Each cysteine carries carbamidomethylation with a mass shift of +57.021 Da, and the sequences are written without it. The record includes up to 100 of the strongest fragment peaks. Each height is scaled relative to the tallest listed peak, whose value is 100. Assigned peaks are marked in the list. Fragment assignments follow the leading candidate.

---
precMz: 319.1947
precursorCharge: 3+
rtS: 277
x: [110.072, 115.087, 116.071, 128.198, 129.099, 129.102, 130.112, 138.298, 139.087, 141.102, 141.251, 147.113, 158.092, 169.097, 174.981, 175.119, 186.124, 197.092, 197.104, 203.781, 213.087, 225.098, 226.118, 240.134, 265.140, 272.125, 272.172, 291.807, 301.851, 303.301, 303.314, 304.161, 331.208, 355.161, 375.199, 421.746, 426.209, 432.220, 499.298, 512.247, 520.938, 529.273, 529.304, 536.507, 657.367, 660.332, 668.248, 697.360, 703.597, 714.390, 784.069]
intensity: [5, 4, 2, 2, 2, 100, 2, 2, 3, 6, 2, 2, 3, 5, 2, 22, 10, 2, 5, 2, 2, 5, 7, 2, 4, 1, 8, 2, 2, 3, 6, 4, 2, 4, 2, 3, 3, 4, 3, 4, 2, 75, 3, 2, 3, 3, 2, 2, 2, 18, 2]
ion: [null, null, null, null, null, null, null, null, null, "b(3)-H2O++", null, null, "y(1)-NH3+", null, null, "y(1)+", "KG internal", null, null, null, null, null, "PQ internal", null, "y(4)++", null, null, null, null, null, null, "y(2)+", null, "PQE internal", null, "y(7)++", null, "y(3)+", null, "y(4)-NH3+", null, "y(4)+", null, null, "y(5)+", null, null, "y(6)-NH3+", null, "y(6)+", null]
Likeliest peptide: LKGKPQER
Confidence: 99%
Modifications: none | Formula: C41H74N14O12 | Error: +1.3 ppm | Explained intensity: 46% | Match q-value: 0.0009 | Neutral mass: 954.562 Da

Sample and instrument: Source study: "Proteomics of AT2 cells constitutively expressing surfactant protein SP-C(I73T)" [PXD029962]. The sample was prepared from Mus musculus. Conditions of this sample: strain: C57BL/6J; material: isolated lung alveolar type 2 cells; genotype: Sftpc I73T knock-in (I73T/CreERT). Proteins were proteolysed with trypsin. Fragmentation: HCD; instrument: Q Exactive HF.